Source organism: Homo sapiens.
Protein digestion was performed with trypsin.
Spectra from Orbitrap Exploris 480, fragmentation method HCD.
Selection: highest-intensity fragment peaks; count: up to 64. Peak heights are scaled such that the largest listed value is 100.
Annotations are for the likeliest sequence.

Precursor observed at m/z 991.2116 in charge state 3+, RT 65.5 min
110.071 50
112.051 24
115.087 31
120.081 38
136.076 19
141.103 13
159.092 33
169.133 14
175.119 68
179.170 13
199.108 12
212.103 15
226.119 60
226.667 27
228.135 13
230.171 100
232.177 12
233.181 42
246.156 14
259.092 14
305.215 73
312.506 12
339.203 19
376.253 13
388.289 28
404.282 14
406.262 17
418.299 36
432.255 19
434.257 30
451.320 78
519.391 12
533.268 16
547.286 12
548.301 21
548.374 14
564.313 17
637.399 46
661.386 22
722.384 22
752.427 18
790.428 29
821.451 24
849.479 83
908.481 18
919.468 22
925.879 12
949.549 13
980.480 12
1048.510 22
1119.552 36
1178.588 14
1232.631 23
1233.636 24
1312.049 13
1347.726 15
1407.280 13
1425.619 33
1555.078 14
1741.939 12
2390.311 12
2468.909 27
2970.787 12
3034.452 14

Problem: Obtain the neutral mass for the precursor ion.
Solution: From (m/z − 1.00728) × 3 we get 2970.613 Da.

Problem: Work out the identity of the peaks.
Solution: 451.320 y1+; 637.399 y2+; 752.427 y3+; 849.479 y4+; 434.257 b1+; 548.301 b2+; 661.386 b3+; 790.428 b4+; 919.468 b5+; 1048.510 b6+; 1119.552 b7+; 1232.631 b8+; 406.262 a1+; 159.092 immonium W; 305.215 tag ion; 1233.636 b8+ isotope

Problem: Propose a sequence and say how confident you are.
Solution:
1. (+304.21)-ENLEEEAIIMK(+304.21)DVPDWK(+304.21) - 99%

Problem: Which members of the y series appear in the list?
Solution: y1, y2, y3 and y4.

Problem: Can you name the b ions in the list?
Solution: b1, b2, b3, b4, b5, b6, b7 and b8.

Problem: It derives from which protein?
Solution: NADH dehydrogenase [ubiquinone] 1 alpha subcomplex subunit 13 (NDUFA13, Q9P0J0), residues 89 to 105.

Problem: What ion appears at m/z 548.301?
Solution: The signal at m/z 548.301 corresponds to b2+, namely the first 2 residues (EN), charge 1+.